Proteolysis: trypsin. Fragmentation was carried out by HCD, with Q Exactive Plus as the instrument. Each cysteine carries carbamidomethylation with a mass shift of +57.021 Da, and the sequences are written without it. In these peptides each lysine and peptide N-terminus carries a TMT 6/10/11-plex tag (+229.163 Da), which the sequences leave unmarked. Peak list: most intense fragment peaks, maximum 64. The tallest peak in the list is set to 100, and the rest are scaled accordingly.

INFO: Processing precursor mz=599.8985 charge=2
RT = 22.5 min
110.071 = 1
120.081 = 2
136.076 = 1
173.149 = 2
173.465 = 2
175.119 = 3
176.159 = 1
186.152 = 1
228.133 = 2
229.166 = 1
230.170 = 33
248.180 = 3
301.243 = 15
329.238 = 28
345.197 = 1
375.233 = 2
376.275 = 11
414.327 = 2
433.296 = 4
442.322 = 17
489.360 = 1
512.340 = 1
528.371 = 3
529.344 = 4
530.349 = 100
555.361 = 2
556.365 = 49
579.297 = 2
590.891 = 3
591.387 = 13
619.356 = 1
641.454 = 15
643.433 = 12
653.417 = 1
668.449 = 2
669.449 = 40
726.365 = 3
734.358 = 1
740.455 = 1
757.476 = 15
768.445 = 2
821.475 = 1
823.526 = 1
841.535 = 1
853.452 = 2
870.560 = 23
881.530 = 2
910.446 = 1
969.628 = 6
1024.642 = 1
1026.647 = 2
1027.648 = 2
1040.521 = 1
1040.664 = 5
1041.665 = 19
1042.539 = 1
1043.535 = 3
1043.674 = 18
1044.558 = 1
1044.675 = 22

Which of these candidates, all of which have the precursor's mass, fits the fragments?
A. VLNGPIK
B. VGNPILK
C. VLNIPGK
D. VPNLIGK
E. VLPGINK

C, sequence VLNIPGK. Looking at matched b and y ions, we get 9 for A, 5 for B, 11 for C, 6 for D and 6 for E.

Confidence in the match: secure
Peak identities: 228.13 (int(LN)); 230.17 (tag ion); 301.24 (a1); 329.24 (b1); 376.28 (y1); 414.33 (a2); 433.30 (y2); 442.32 (b2); 512.34 (y3-H2O); 528.37 (a3); 530.35 (y3); 556.37 (b3); 590.89 (parent-H2O++); 591.39 (parent-NH3++); 641.45 (a4); 643.43 (y4); 669.45 (b4); 740.46 (y5-NH3); 757.48 (y5); 823.53 (b6); 870.56 (y6)